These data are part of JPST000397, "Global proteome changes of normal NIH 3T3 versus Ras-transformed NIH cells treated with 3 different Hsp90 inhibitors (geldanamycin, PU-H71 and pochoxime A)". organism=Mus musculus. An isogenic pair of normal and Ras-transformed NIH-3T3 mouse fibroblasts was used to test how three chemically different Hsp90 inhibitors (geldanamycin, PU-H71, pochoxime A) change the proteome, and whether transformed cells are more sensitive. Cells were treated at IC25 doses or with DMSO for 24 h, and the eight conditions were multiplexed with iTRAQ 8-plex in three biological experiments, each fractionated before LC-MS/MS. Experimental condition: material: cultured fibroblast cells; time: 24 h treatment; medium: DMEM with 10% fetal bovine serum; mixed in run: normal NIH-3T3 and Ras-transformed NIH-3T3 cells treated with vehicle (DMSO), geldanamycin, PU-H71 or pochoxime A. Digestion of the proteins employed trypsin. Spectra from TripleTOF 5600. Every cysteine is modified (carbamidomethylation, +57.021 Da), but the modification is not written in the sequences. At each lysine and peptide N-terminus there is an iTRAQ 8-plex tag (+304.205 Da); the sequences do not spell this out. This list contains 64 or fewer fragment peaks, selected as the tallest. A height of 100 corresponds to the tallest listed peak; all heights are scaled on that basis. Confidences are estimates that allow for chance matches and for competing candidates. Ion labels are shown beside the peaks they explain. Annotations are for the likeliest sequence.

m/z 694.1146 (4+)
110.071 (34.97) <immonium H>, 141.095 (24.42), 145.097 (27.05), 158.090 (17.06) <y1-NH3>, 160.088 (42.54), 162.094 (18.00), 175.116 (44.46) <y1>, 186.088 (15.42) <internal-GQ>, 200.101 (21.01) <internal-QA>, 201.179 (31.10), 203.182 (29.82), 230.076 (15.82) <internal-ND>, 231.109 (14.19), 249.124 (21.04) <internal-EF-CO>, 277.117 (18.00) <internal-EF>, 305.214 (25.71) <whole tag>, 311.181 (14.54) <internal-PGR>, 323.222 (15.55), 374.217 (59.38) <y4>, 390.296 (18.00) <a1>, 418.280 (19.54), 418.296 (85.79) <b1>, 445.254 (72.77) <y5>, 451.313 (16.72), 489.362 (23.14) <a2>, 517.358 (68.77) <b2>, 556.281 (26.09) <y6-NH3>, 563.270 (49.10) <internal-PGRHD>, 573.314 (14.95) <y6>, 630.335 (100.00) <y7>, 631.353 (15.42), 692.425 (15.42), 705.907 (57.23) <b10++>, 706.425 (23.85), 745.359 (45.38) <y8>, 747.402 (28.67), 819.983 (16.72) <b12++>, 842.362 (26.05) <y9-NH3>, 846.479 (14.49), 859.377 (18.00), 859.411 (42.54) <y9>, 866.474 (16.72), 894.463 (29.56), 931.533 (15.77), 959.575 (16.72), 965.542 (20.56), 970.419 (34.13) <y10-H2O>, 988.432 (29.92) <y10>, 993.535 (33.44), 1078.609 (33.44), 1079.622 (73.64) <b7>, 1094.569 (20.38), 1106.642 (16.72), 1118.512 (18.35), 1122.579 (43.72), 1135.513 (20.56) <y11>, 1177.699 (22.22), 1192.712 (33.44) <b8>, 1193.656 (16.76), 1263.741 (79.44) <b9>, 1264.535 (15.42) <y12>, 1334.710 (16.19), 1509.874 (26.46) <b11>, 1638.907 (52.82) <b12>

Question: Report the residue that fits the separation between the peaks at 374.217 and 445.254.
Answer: A residue mass of 71.037, that of alanine (A), matches the observed gap of 71.037.

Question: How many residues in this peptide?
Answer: A total of 23 residues.

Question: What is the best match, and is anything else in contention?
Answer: LVPGRHDIAFVEFENDGQAGAAR
Est. probability: 0.99

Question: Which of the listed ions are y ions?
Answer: y1, y4, y5, y6, y7, y8, y9, y10, y11 and y12.

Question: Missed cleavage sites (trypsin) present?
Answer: 1, on the C-terminal side of R5.

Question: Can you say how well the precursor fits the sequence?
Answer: Theoretical m/z = 694.1135, thus error = +1.5 ppm.

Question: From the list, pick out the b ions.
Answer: b1, b2, b7, b8, b9, b10, b11 and b12.